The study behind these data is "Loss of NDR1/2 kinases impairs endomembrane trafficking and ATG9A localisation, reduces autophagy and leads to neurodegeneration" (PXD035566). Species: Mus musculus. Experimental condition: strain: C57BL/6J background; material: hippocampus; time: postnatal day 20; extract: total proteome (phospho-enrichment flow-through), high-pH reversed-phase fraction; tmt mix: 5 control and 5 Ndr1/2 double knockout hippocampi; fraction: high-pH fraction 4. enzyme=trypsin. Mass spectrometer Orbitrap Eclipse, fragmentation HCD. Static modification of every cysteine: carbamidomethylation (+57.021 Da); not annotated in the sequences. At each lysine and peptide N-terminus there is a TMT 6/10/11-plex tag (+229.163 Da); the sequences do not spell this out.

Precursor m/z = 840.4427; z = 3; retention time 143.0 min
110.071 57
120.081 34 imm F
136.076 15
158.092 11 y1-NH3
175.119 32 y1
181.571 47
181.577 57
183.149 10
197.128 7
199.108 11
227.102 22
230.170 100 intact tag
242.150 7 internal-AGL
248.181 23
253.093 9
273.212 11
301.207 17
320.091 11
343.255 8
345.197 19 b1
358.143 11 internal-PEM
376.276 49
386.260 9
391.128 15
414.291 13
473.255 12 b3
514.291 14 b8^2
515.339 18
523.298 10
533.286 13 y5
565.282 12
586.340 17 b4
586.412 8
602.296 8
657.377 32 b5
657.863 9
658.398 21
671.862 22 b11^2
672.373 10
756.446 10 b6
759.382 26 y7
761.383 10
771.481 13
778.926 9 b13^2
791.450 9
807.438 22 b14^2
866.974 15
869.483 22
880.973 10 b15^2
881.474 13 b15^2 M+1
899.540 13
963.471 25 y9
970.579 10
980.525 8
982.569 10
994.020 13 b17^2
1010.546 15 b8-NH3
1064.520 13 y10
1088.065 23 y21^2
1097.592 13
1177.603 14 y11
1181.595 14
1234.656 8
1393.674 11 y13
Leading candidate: DAGLAVRDVSELTGFPEMLGGR
Confidence: near certain, 99%
Modified residues: only the fixed ones | Chemical formula: C106[13C]4H180N29[15N]O35S | Mass error: +0.4 ppm | Matched intensity: 45% | Bonds covered: 14 of 21 | Source protein: Bifunctional purine biosynthesis protein ATIC (Atic, Q9CWJ9) | Residues: 43-64 | Species: Mus musculus | Precursor neutral mass: 2518.306 Da | Order not shown by the fragments: A2-G3, R7-D8, S10-E11, P16-E17, M18-G21